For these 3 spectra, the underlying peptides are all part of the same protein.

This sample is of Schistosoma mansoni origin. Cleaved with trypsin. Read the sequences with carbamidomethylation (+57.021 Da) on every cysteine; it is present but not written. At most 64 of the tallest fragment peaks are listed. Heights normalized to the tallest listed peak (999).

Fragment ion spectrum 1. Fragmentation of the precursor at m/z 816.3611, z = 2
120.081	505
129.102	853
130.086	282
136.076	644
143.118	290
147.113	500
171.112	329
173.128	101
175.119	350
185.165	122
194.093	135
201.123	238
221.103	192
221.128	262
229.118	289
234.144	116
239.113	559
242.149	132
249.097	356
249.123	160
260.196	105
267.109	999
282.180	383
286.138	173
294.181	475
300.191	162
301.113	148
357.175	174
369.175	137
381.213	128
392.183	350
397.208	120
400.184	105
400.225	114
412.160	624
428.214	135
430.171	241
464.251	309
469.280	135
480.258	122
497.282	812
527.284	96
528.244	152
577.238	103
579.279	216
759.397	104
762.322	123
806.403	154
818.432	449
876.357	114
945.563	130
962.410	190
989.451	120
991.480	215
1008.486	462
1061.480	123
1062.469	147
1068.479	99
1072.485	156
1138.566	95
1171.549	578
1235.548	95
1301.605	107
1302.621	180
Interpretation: HEYFNANLDM(+15.99)SFK [confident]
Ion assignments:
120.081	505	F immonium
129.102	853	y1-18
130.086	282	y1-17
136.076	644	Y immonium
143.118	290	n/a
147.113	500	y1
171.112	329	n/a
173.128	101	n/a
175.119	350	n/a
185.165	122	n/a
194.093	135	n/a
201.123	238	n/a
221.103	192	n/a
221.128	262	n/a
229.118	289	n/a
234.144	116	n/a
239.113	559	a2
242.149	132	n/a
249.097	356	b2-18
249.123	160	n/a
260.196	105	n/a
267.109	999	b2
282.180	383	n/a
286.138	173	n/a
294.181	475	y2
300.191	162	n/a
301.113	148	n/a
357.175	174	n/a
369.175	137	n/a
381.213	128	y3
392.183	350	n/a
397.208	120	n/a
400.184	105	n/a
400.225	114	n/a
412.160	624	b3-18
428.214	135	n/a
430.171	241	b3
464.251	309	y4-64
469.280	135	n/a
480.258	122	n/a
497.282	812	n/a
527.284	96	n/a
528.244	152	y4
577.238	103	b4
579.279	216	y5-64
759.397	104	n/a
762.322	123	b6
806.403	154	y7-64
818.432	449	n/a
876.357	114	b7
945.563	130	n/a
962.410	190	n/a
989.451	120	b8
991.480	215	y9-64
1008.486	462	n/a
1061.480	123	n/a
1062.469	147	n/a
1068.479	99	n/a
1072.485	156	n/a
1138.566	95	n/a
1171.549	578	n/a
1235.548	95	n/a
1301.605	107	n/a
1302.621	180	n/a
Probable co-eluting peptide: AVADNVVSSDEFYSK/2 at m/z 815.88, with 171.112 -> b2; 234.144 -> y2; 242.149 -> b3; 357.175 -> b4; 397.208 -> y3; 962.410 -> y8; 1061.480 -> y9

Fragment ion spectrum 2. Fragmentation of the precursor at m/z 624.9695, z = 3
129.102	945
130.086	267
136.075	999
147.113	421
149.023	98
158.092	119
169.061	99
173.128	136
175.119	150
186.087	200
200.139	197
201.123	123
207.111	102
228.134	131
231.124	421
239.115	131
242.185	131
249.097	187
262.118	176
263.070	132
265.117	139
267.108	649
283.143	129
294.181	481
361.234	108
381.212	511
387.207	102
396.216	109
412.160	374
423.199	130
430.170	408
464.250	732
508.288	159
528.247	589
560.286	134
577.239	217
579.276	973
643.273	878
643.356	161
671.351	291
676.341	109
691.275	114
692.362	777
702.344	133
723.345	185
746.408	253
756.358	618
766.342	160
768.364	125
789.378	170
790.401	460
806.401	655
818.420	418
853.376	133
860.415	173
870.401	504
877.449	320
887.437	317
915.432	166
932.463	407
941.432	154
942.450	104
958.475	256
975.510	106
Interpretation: LKHEYFNANLDM(+15.99)SFK [confident]
Ion assignments:
129.102	945	y1-18
130.086	267	y1-17
136.075	999	Y immonium
147.113	421	y1
149.023	98	n/a
158.092	119	n/a
169.061	99	n/a
173.128	136	n/a
175.119	150	n/a
186.087	200	n/a
200.139	197	n/a
201.123	123	n/a
207.111	102	n/a
228.134	131	n/a
231.124	421	n/a
239.115	131	n/a
242.185	131	b2
249.097	187	n/a
262.118	176	n/a
263.070	132	n/a
265.117	139	n/a
267.108	649	n/a
283.143	129	n/a
294.181	481	y2
361.234	108	b3-18
381.212	511	y3
387.207	102	n/a
396.216	109	n/a
412.160	374	internal HEY-18
423.199	130	n/a
430.170	408	internal HEY
464.250	732	y4-64
508.288	159	b4
528.247	589	y4
560.286	134	n/a
577.239	217	internal HEYF
579.276	973	y5-64
643.273	878	y5
643.356	161	a5
671.351	291	b5
676.341	109	n/a
691.275	114	n/a
692.362	777	y6-64
702.344	133	n/a
723.345	185	n/a
746.408	253	n/a
756.358	618	y6
766.342	160	n/a
768.364	125	n/a
789.378	170	n/a
790.401	460	n/a
806.401	655	y7-64
818.420	418	b6
853.376	133	y7-17
860.415	173	n/a
870.401	504	y7
877.449	320	n/a
887.437	317	n/a
915.432	166	b7-17
932.463	407	b7
941.432	154	y8
942.450	104	n/a
958.475	256	n/a
975.510	106	n/a

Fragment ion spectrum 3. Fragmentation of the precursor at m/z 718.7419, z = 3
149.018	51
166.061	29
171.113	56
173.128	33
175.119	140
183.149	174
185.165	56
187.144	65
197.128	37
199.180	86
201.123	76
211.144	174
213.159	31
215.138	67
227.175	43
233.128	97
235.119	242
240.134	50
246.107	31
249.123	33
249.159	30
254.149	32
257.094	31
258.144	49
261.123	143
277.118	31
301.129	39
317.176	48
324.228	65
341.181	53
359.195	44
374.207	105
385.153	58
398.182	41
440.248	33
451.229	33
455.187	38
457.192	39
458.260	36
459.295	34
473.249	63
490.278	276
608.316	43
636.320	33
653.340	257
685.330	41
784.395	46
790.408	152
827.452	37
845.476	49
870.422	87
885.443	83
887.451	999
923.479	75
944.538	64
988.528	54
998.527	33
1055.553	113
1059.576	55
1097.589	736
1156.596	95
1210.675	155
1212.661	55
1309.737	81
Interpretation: YPLITGSLVLPIPHYPAFR [confident]
Ion assignments:
149.018	51	n/a
166.061	29	n/a
171.113	56	n/a
173.128	33	internal SL-28
175.119	140	y1
183.149	174	internal PL-28
185.165	56	internal LV-28
187.144	65	internal IT-28
197.128	37	internal IT-18
199.180	86	internal LI-28
201.123	76	internal SL
211.144	174	internal PL
213.159	31	internal LV
215.138	67	internal IT
227.175	43	internal LI
233.128	97	a2
235.119	242	internal PH
240.134	50	internal GSL-18
246.107	31	internal TGS
249.123	33	n/a
249.159	30	n/a
254.149	32	n/a
257.094	31	n/a
258.144	49	internal GSL
261.123	143	b2
277.118	31	n/a
301.129	39	internal HY
317.176	48	n/a
324.228	65	internal PLI
341.181	53	n/a
359.195	44	internal ITGS
374.207	105	b3
385.153	58	n/a
398.182	41	internal PHY
440.248	33	n/a
451.229	33	n/a
455.187	38	n/a
457.192	39	n/a
458.260	36	n/a
459.295	34	n/a
473.249	63	y4-17
490.278	276	y4
608.316	43	internal PIPHY
636.320	33	y5-17
653.340	257	y5
685.330	41	n/a
784.395	46	n/a
790.408	152	n/a
827.452	37	n/a
845.476	49	b8
870.422	87	y7-17
885.443	83	n/a
887.451	999	y7
923.479	75	n/a
944.538	64	b9
988.528	54	n/a
998.527	33	n/a
1055.553	113	n/a
1059.576	55	n/a
1097.589	736	y9
1156.596	95	n/a
1210.675	155	y10
1212.661	55	n/a
1309.737	81	y11

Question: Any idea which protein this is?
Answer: Voltage-dependent anion-selective channel,putative (G4M1U8).

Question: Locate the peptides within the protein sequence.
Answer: LKHEYFNANLDMSFK (115-129), HEYFNANLDMSFK (117-129), YPLITGSLVLPIPHYPAFR (132-150).

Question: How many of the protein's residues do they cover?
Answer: They cover 34 of 282 residues (12%).